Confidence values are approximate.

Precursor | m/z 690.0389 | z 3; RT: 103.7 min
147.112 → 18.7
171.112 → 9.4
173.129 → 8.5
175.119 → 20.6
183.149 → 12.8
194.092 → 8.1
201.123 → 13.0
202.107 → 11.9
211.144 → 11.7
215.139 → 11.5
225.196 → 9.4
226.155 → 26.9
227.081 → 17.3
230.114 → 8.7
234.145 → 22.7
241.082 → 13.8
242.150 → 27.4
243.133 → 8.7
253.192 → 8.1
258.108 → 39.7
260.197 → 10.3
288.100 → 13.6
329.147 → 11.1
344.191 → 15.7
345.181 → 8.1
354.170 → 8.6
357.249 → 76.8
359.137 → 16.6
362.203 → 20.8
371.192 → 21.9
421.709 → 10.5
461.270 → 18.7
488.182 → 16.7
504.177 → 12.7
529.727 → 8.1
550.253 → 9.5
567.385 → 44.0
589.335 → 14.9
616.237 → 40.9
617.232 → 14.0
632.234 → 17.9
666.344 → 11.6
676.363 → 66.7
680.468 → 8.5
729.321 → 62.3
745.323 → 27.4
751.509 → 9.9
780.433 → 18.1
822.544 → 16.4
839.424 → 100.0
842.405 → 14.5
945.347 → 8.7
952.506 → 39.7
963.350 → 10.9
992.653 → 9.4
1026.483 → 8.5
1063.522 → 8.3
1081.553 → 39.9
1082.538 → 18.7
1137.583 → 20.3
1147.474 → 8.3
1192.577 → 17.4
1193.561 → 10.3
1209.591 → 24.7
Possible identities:
* GTDEC(cam)AIESIAVAAIPIPKL [high, 90%]
Mods: carbamidomethylation on C5 | Chemical formula: C91H154N22O30S | Theoretical neutral mass: 2067.0922 Da | Precursor mass error: +1.3 ppm | Bond coverage: 8 of 19 | Protein: Dipeptidyl peptidase 1 (Ctsc, P97821) | Location: 443-462
Identified fragments:
147.112 → 18.7 [n/a]
171.112 → 9.4 [n/a]
173.129 → 8.5 [n/a]
175.119 → 20.6 [n/a]
183.149 → 12.8 [n/a]
194.092 → 8.1 [n/a]
201.123 → 13.0 [n/a]
202.107 → 11.9 [n/a]
211.144 → 11.7 [n/a]
215.139 → 11.5 [n/a]
225.196 → 9.4 [n/a]
226.155 → 26.9 [n/a]
227.081 → 17.3 [n/a]
230.114 → 8.7 [n/a]
234.145 → 22.7 [n/a]
241.082 → 13.8 [n/a]
242.150 → 27.4 [n/a]
243.133 → 8.7 [n/a]
253.192 → 8.1 [n/a]
258.108 → 39.7 [n/a]
260.197 → 10.3 [y2]
288.100 → 13.6 [n/a]
329.147 → 11.1 [n/a]
344.191 → 15.7 [n/a]
345.181 → 8.1 [n/a]
354.170 → 8.6 [n/a]
357.249 → 76.8 [y3]
359.137 → 16.6 [n/a]
362.203 → 20.8 [n/a]
371.192 → 21.9 [n/a]
421.709 → 10.5 [n/a]
461.270 → 18.7 [n/a]
488.182 → 16.7 [n/a]
504.177 → 12.7 [n/a]
529.727 → 8.1 [n/a]
550.253 → 9.5 [n/a]
567.385 → 44.0 [y5]
589.335 → 14.9 [n/a]
616.237 → 40.9 [n/a]
617.232 → 14.0 [n/a]
632.234 → 17.9 [n/a]
666.344 → 11.6 [n/a]
676.363 → 66.7 [n/a]
680.468 → 8.5 [y6]
729.321 → 62.3 [n/a]
745.323 → 27.4 [n/a]
751.509 → 9.9 [y7]
780.433 → 18.1 [n/a]
822.544 → 16.4 [y8]
839.424 → 100.0 [n/a]
842.405 → 14.5 [n/a]
945.347 → 8.7 [b9-H2O]
952.506 → 39.7 [n/a]
963.350 → 10.9 [n/a]
992.653 → 9.4 [y10]
1026.483 → 8.5 [n/a]
1063.522 → 8.3 [n/a]
1081.553 → 39.9 [n/a]
1082.538 → 18.7 [n/a]
1137.583 → 20.3 [n/a]
1147.474 → 8.3 [b11]
1192.577 → 17.4 [n/a]
1193.561 → 10.3 [n/a]
1209.591 → 24.7 [n/a]

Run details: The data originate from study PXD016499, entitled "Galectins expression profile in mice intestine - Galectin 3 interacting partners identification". The specimen is from Mus musculus. Conditions of this sample: strain: C57BL/6; material: jejunum enterocytes. Digestion enzyme: trypsin. Which fragmentation method? HCD.